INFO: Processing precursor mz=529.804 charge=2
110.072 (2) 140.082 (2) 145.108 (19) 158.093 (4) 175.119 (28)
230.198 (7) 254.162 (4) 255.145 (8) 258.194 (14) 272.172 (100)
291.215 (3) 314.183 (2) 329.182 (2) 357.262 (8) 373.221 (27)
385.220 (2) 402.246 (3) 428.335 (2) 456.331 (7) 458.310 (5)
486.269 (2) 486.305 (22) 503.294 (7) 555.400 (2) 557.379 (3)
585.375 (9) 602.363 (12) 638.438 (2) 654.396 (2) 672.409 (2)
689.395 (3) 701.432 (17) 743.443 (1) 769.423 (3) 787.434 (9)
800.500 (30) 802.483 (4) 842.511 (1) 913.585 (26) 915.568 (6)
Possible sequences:
#1 [iTRAQ4plex]-LDLVSDPR, 99%
Formula: C43[13C]3H79N12[15N]O15; Monoisotopic mass: 1057.5890 Da; Cleavages seen: 7 of 7; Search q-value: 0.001; From protein: RIB43A-like with coiled-coils protein 1 (Ribc1, Q9D0B8); Residues: 4-11; Order not shown by the fragments: none
Ions assigned: cleaved tag at 145.108; y1-NH3 at 158.093; y1 at 175.119; a1 at 230.198; y2-H2O at 254.162; y2-NH3 at 255.145; b1 at 258.194; y2 at 272.172; b2 at 373.221; a3 at 458.310; b3 at 486.305; a4 at 557.379; b4 at 585.375; b5-H2O at 654.396; b5 at 672.409; b6-H2O at 769.423; b6 at 787.434

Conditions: The sample derives from Mus musculus. Conditions of this sample: material: sperm; itraq mix: Cmtm4 knockout and wild type. Enzyme used for proteolysis: trypsin. These spectra were measured on Q Exactive.